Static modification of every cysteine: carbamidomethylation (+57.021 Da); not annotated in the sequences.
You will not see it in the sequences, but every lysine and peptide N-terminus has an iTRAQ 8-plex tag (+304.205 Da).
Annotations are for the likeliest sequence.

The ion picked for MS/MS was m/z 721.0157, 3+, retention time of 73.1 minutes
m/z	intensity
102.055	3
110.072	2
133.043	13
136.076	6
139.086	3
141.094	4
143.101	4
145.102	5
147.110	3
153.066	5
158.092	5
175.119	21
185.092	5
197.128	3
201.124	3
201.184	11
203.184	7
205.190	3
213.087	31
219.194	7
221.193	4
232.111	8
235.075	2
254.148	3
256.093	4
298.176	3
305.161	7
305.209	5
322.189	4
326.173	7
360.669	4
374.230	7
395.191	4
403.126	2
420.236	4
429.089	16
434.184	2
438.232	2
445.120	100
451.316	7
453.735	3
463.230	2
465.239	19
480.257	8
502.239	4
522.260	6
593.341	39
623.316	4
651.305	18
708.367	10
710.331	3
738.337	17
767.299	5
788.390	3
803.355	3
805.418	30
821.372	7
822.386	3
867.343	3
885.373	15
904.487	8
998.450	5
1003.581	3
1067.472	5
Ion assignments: 175.119 y1 +R, 322.189 y2 +F, 480.257 y4 +SA, 593.341 y5 +I, 708.367 y6 +D, 805.418 y7 +P, 904.487 y8 +V, 465.239 b1 +C, 522.260 b2 +G, 651.305 b3 +E, 738.337 b4 +S, 885.373 b5 +M[+15.9949], 998.450 b6 +L, 158.092 y1-NH3, 305.161 y2-NH3, 463.230 y4-NH3, 788.390 y7-NH3, 821.372 b5-CH4SO, 623.316 a3, 185.092 internal-PD-CO, 197.128 internal-VP, 201.124 internal-IS, 213.087 internal-PD, 235.075 internal-SM[+15.9949], 326.173 internal-PDI, 102.055 immonium E, 133.043 immonium C(cam), 305.209 intact tag, 822.386 b5-CH4SO+i
First choice: CGESM[+15.9949]LCVVPDISAFR
Probability: 99%
Modified residues: oxidation on M5
Backbone bonds with an ion: 13 of 15
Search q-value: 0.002
Measured neutral mass: 2160.025 Da
Order taken from the database: C7-V8, S13-A14

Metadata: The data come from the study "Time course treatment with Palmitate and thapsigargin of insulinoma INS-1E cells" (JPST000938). The biological source of the sample is Rattus rattus. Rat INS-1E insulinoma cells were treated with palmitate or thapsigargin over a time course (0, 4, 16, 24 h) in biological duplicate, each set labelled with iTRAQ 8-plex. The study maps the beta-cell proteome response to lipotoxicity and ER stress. Conditions of this sample: material: INS-1E insulinoma cells; strain: INS-1E. The sample was digested using trypsin. Instrument used: LTQ Orbitrap Velos. Fragmentation used: HCD.